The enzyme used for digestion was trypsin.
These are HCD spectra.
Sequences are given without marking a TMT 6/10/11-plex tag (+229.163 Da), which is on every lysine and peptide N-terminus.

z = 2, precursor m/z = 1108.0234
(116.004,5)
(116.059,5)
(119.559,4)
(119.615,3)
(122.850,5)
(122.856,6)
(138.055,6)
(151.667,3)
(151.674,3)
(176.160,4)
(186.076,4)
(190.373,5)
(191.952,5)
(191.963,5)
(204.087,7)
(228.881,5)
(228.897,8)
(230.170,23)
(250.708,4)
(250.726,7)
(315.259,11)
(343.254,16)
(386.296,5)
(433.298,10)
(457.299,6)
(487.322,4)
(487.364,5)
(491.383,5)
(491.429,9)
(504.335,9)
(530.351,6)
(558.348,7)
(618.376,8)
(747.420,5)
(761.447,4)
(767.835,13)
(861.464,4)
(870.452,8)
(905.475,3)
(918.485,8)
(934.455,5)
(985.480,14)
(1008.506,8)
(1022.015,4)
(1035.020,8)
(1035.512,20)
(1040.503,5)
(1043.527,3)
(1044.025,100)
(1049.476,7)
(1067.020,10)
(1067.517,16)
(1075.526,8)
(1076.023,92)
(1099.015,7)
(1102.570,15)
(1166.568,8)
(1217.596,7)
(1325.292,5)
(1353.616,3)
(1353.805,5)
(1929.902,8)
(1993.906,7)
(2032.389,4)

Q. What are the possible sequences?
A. INTM[+15.9949]NDDGTM[+15.9949]NENAGK
Match probability: 0.99

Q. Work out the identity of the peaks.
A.
mz,ion
230.170,tag ion
315.259,a1
343.254,b1
433.298,y2
457.299,b2
504.335,y3
530.351,a3
558.348,b3
618.376,y4
747.420,y5
861.464,y6
870.452,b6-CH4SO
934.455,b6
985.480,b7-CH4SO
1008.506,y7
1049.476,b7
1076.023,precursor-CH4SO++
1099.015,precursor-H2O++
1102.570,y9-CH4SO
1166.568,y9
1217.596,y10-CH4SO

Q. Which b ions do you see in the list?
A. b1, b2, b3, b6 and b7.

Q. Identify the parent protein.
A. Valine--tRNA ligase (valS, A0AB74ICL7), residues 296 to 311.

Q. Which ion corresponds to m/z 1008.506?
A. That peak, m/z 1008.506, is y7: the last 7 residues (MNENAGK), charge 1+.